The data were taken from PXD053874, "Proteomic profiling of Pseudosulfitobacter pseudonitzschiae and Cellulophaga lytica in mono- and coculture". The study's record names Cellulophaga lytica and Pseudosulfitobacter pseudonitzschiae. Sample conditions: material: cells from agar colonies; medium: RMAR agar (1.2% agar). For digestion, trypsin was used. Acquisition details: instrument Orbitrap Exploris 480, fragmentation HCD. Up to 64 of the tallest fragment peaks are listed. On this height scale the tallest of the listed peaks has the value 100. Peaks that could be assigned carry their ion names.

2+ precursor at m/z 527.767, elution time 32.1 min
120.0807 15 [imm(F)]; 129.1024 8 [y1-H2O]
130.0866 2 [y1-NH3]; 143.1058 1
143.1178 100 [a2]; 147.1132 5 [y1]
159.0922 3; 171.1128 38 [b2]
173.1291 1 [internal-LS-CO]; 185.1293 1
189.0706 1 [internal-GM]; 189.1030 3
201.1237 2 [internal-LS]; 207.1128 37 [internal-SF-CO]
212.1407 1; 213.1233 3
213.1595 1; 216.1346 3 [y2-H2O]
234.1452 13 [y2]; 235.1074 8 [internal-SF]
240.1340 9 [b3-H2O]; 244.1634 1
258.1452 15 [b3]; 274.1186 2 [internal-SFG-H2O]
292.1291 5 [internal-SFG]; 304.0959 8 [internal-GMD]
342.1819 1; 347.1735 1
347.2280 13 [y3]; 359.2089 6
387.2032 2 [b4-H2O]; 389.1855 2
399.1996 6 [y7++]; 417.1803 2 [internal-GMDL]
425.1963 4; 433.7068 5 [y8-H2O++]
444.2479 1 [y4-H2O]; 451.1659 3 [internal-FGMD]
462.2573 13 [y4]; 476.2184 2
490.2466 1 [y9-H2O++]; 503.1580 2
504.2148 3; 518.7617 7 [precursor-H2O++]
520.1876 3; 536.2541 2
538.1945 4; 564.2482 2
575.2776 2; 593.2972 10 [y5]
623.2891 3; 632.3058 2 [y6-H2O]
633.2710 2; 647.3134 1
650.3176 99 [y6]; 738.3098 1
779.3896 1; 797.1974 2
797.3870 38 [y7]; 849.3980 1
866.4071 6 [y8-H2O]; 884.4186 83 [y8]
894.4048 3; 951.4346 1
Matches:
1) GLSFGMDLSK (0.99)
PTMs: none; Formula: C46H75N11O15S; Share of listed intensity explained: 90%; Protein: DNA-directed RNA polymerase subunit alpha (rpoA, F0RF18); Location: 315-324; Species: Cellulophaga lytica; Observed mass: 1053.519 Da; Residues whose order the peaks leave open: G1-L2